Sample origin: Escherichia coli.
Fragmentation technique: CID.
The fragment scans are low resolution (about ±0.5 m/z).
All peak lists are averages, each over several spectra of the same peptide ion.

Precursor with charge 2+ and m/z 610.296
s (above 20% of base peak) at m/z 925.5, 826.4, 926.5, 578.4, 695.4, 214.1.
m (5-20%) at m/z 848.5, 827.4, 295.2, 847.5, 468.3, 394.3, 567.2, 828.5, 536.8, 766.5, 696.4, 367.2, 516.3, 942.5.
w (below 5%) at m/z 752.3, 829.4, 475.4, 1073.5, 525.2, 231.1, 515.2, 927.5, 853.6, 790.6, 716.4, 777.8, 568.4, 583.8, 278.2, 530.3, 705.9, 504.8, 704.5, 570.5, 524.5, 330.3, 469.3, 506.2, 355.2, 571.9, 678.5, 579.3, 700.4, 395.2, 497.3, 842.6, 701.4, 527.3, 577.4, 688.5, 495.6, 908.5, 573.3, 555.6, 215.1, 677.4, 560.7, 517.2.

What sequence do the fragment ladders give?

From precursor m/z 610.296 and charge 2+, the neutral mass comes to 1218.577 Da.

y ions: C-terminus first, starting mass water plus a proton (19.018):
y? 367.2: +348.2 = residues not identified by this step
y? 468.3: +101.1 = T
y? 567.2: +98.9 = V
y? 695.4: +128.2 = K/Q
y? 826.4: +131.0 = M
y? 925.5: +99.1 = V
Final y -> MH+: 294.1 = a gap that fits F + F, or F + M(+15.99), or M + Y, or M(+15.99) + M(+15.99) (order open)

b ions, from the N-terminus, starting at a proton (1.007):
b2 295.2: +294.2 = a gap that fits F + F, or F + M(+15.99), or M + Y, or M(+15.99) + M(+15.99) (order open)
b3 394.3: +99.1 = V
b4 525.2: +130.9 = M
b6 752.3: +227.1 = a gap that fits A + R, or K/Q + V, or L/I + N (order open)
b? 1073.5: +321.2 = residues not identified by this step
From the last b ion to the whole peptide (MH+, less water): 128.1 = K/Q

Between the cleavages of b 1073.5 and y 367.2, by the precursor mass: 220.1 = a gap that fits G + Y (order open)

Partial sequence: [294.2 Da]VM(K/Q)VT[220.1 Da](K/Q).

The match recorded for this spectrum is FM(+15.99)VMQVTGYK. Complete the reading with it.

The gap of 294.2 is FM(+15.99), calculated 294.104.
The gap of 220.1 is GY, calculated 220.085.
Total: 1218.578 Da calculated, 1218.577 Da from the precursor.

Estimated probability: 99%
Identified fragments:
925.5 → y8+
826.4 → y7+
926.5 → y8+ M+1
695.4 → y6+
827.4 → y7+ M+1
295.2 → b2+
468.3 → y4+
394.3 → b3+
567.2 → y5+
536.8 → y9++
696.4 → y6+ M+1
367.2 → y3+
752.3 → b6+
1073.5 → b9+
525.2 → b4+
469.3 → y4+ M+1
395.2 → b3+ M+1
497.3 → a4+
908.5 → y8-NH3+
677.4 → y6-H2O+